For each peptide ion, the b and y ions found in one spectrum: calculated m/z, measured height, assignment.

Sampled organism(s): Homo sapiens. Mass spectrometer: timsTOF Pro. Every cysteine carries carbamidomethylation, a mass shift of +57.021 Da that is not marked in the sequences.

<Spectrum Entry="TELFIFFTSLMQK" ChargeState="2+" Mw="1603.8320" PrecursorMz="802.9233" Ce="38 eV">
<mz>344.18 406.21 491.25 606.33 707.38 854.44 1001.51 1114.60</mz>
<intensity>76 100 71 79 21 70 53 11</intensity>
<ann>"b3" "y3" "b4" "y5" "y6" "y7" "y8" "y9"</ann>
</Spectrum>

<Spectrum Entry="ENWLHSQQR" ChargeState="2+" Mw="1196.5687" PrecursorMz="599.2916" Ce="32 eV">
<mz>430.17 518.27 543.26 655.33 680.32 768.41</mz>
<intensity>58 91 77 100 30 58</intensity>
<ann>"b3" "y4" "b4" "y5" "b5" "y6"</ann>
</Spectrum>

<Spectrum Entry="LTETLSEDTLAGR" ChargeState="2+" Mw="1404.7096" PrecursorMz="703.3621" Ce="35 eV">
<mz>632.34 761.38 848.41 961.49 1062.54 1103.55</mz>
<intensity>78 100 23 83 59 70</intensity>
<ann>"y6" "y7" "y8" "y9" "y10" "b10"</ann>
</Spectrum>

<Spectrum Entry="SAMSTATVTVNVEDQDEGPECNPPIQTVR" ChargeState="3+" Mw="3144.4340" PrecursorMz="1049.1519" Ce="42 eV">
<mz>375.24 377.15 405.75 503.29 650.28 655.83 684.34 713.43 749.35 806.38 810.48 924.53 1084.56 1098.99 1248.59 1310.65 1367.67 1494.19</mz>
<intensity>35 43 75 98 72 74 22 85 78 50 100 33 43 49 27 48 66 6</intensity>
<ann>"y3" "b4" "y7++" "y4" "b7" "y11++" "y12++" "y6" "b8" "y14++" "y7" "y8" "y9" "y19++" "y22++" "y11" "y12" "y27++"</ann>
</Spectrum>

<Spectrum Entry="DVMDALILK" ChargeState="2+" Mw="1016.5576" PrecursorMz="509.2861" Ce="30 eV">
<mz>260.20 346.14 373.28 486.36 557.40 672.43 803.47 902.54</mz>
<intensity>66 12 56 47 67 100 80 38</intensity>
<ann>"y2" "b3" "y3" "y4" "y5" "y6" "y7" "y8"</ann>
</Spectrum>

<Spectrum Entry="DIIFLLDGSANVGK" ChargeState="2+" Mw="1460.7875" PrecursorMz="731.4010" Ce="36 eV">
<mz>342.20 489.27 602.35 632.34 715.44 747.36 860.45 973.53 974.52 1120.60 1233.68 1258.67</mz>
<intensity>45 58 57 45 70 100 28 72 41 47 40 81</intensity>
<ann>"b3" "b4" "b5" "y7" "b6" "y8" "y9" "y10" "b9" "y11" "y12" "b12"</ann>
</Spectrum>

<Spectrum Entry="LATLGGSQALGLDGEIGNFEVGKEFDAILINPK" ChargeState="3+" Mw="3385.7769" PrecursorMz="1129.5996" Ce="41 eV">
<mz>456.28 584.38 799.43 912.51 1030.59 1082.62 1153.09 1197.65 1238.14 1294.68</mz>
<intensity>82 39 39 100 44 49 21 64 88 61</intensity>
<ann>"b5" "y5" "b9" "b10" "y9" "b12" "y21++" "b13" "y23++" "y24++"</ann>
</Spectrum>

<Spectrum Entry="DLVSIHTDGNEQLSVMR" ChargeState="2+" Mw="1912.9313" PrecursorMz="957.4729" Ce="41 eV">
<mz>415.22 492.26 665.36 733.40 1033.51 1249.58 1586.76</mz>
<intensity>85 29 62 49 100 68 76</intensity>
<ann>"b4" "y4" "b6" "y6" "y9" "y11" "y14"</ann>
</Spectrum>